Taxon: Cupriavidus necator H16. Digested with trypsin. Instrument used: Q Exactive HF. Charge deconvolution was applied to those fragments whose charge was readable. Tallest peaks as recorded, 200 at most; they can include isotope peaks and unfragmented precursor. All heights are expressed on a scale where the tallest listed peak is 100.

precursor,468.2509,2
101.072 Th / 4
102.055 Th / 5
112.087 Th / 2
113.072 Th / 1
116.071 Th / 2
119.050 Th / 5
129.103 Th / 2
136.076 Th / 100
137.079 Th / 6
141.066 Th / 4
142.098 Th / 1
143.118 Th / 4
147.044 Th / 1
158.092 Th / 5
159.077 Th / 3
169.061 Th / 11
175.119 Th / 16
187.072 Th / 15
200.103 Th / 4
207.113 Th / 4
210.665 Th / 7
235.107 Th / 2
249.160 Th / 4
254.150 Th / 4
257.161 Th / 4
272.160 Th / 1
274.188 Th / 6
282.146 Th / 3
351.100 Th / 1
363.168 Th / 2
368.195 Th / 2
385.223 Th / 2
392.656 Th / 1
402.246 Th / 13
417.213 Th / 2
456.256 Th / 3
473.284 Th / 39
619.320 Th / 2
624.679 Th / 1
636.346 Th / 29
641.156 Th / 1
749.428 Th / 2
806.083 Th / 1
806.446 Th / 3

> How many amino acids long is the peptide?
8 residues in total.

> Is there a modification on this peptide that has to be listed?
Nope.

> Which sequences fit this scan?
EGLYAQVR, 99%

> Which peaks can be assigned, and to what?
[(175.119, "y1"), (274.188, "y2"), (402.246, "y3"), (473.284, "y4"), (636.346, "y5"), (749.428, "y6"), (806.446, "y7"), (187.072, "b2"), (158.092, "y1-NH3"), (257.161, "y2-NH3"), (385.223, "y3-NH3"), (456.256, "y4-NH3"), (619.320, "y5-NH3"), (169.061, "b2-H2O"), (282.146, "b3-H2O"), (102.055, "a1"), (159.077, "a2"), (272.160, "a3"), (200.103, "int(AQ)"), (207.113, "int(YA-CO)"), (235.107, "int(YA)"), (363.168, "int(YAQ)"), (101.072, "imm(Q)"), (112.087, "imm(R-NH3)"), (136.076, "imm(Y)"), (137.079, "imm(Y) iso1")]

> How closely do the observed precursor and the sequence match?
The m/z calculates to 468.2509, so the error is 0.0 ppm.

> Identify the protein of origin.
Large ribosomal subunit protein uL2 (rplB, Q0K622), residues 169 to 176.

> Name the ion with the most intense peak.
For m/z 136.076, the assignment is imm(Y): the immonium ion of tyrosine.